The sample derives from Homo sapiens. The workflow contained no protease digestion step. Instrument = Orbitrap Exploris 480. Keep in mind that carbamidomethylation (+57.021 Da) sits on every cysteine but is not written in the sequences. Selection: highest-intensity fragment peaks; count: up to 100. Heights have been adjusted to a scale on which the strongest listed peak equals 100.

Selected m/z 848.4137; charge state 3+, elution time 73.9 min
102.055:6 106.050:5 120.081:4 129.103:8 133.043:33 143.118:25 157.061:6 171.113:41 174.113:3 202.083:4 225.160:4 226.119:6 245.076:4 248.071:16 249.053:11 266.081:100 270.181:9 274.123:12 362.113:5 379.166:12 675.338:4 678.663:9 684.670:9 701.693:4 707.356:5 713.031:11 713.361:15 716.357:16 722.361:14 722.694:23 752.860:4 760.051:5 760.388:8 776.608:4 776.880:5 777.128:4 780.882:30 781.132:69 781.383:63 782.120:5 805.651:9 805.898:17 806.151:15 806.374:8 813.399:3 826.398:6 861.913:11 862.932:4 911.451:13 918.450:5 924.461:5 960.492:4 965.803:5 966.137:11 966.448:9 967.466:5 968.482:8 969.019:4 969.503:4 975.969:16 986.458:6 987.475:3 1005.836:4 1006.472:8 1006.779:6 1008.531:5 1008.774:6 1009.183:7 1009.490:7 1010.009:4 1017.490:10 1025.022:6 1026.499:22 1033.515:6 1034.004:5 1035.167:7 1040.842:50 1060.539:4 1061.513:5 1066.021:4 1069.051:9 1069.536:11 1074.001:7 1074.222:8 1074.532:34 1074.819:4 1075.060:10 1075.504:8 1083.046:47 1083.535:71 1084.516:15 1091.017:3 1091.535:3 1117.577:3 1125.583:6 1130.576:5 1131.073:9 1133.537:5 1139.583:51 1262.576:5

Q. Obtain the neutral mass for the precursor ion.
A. Using (m/z − 1.00728) × 3, the mass is 2542.219 Da.

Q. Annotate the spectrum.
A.
* 266.081 = y2
* 781.383 = y19+++
* 1139.583 = b19++
* 1083.046 = b18++
* 1074.532 = b18-NH3++
* 133.043 = immonium C(cam)
* 1026.499 = b17++
* 248.071 = y2-H2O
* 975.969 = b16++
* 911.451 = b15++
* 379.166 = y3
* 861.913 = b14++
* 1017.490 = b17-H2O++
* 1131.073 = b19-NH3++
* 102.055 = immonium E
* 986.458 = b8
* 826.398 = b13++
* 967.466 = b16-NH3++
* 1262.576 = b10
* 1130.576 = b19-H2O++
* 1133.537 = b9
* 362.113 = b3
* 106.050 = y1
* 752.860 = b12++
* 120.081 = immonium F
* 202.083 = b2

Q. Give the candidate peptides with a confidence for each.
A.
#1 SNCFAIRHFENKFAVETLICS (confident)